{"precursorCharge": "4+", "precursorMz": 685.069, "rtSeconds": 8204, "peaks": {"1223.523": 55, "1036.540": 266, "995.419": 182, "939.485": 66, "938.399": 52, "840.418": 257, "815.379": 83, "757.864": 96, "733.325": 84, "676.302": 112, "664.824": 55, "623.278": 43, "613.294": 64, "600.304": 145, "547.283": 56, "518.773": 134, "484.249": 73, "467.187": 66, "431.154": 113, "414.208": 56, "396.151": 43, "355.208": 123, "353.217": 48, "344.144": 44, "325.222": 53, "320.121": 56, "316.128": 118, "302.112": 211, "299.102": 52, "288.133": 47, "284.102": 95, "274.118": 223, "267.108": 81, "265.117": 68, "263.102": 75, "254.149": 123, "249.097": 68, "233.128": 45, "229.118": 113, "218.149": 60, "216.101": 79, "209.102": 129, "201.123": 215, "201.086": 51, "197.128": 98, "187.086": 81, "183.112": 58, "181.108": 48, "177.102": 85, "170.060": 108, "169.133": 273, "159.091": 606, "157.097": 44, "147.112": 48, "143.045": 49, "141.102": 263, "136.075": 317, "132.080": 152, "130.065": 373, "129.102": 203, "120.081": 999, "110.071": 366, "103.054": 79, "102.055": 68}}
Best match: K[Carbamidomethyl]NNFDGFDLDWEYPVGVAEEHAK
Probability: 0.35
Could also be: [Carbamidomethyl]-KNNFDGFDLDWEYPVGVAEEHAK (0.15)
The doubt is over which residue is modified.
Marked peaks (best match):
Imm-F	120.081
Imm-W	159.091
Imm-H	110.071
Imm-Y	136.075
int PV-CO	169.133
y10	1036.540
y8	840.418
int DW-CO	274.118
y2-NH3	201.123
int DW	302.112
y1-H2O	129.102
b8	995.419
y11(2+)	600.304
y10(2+)	518.773
int HA	209.102
int PVG	254.149
y3	355.208
int WE	316.128
int DWE	431.154
int DL	229.118
b5	676.302
int PV	197.128
y13(2+)	757.864
b6	733.325
y14(2+)	815.379
int EH	267.108
int FD	263.102
y4	484.249
Imm-E	102.055
int EH-H2O	249.097
int AEEH	467.187
y9	939.485
y5	613.294
y2	218.149
b3	414.208
int FDG	320.121
b10	1223.523
y12(2+)	664.824
int AE	201.086
int HA-CO	181.108
int PVGV	353.217
y1	147.112
int WE-CO	288.133
int VG	157.097
int DLD	344.144
int EEH	396.151

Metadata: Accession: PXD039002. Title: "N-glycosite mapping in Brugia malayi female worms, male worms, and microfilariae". Sample source (organism): Brugia malayi. Recorded for this sample: material: microfilariae; time: microfilariae; treatment: PNGase F deglycosylation in 18O water; extract: total tryptic peptides (no enrichment). Protease for the digest: trypsin. Acquired on Q Exactive with HCD.